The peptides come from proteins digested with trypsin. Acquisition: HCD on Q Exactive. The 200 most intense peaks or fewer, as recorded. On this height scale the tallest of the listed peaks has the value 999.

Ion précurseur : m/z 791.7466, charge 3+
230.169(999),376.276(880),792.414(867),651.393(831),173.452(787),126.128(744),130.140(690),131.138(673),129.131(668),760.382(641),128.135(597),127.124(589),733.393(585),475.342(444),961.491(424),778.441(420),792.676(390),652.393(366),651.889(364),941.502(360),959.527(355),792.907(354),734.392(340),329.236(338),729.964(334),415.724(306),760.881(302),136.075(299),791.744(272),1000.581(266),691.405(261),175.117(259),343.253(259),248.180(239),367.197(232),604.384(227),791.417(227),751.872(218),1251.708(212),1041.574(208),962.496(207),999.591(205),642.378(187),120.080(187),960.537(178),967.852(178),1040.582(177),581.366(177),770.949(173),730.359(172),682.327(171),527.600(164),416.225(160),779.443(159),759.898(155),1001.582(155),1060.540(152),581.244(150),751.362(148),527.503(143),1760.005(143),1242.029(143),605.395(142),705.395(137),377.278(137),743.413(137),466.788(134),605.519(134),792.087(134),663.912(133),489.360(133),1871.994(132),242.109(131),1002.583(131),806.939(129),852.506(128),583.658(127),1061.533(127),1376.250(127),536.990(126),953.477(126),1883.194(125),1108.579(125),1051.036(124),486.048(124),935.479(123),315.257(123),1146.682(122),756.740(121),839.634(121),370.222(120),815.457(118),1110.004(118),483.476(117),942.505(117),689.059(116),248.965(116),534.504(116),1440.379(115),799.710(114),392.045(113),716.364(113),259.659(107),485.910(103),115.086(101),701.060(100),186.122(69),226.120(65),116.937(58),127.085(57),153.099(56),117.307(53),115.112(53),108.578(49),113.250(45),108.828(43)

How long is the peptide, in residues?
Residue count: 17.

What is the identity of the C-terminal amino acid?
K (lysine).

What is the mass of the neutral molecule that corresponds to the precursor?
It is 2372.218 Da, since (m/z − 1.00728) × 3 gives that value.

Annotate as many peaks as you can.
376.276 y1 +K[TMT6plex]; 475.342 y2 +V; 604.384 y3 +E; 691.405 y4 +S; 778.441 y5 +S; 941.502 y6 +Y; 1040.582 y7 +V; 329.236 b1 +[TMT6plex]-V; 733.393 b4 +PFC[Carbamidomethyl]; 961.491 b6 +PM; 1060.540 b7 +V; 705.395 a4; 791.744 parent^3+; 120.080 imm F; 136.075 imm Y; 230.169 intact tag; 126.128 reporter ion; 127.124 reporter ion; 128.135 reporter ion; 129.131 reporter ion; 130.140 reporter ion; 131.138 reporter ion; 377.278 y1 isotope; 734.392 b4 isotope; 779.443 y5 isotope; 942.505 y6 isotope; 962.496 b6 isotope

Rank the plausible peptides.
[TMT6plex]-VPFC[Carbamidomethyl]PMVGSEVYSSEVK[TMT6plex] [0.99]

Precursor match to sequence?
The m/z calculates to 791.7460, so the error is +0.8 ppm.

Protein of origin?
RuvB-like protein 1 (RIN1, Q9FMR9), residues 94 to 110; it is shared, with other genes numbering 1.

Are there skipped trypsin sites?
No, none.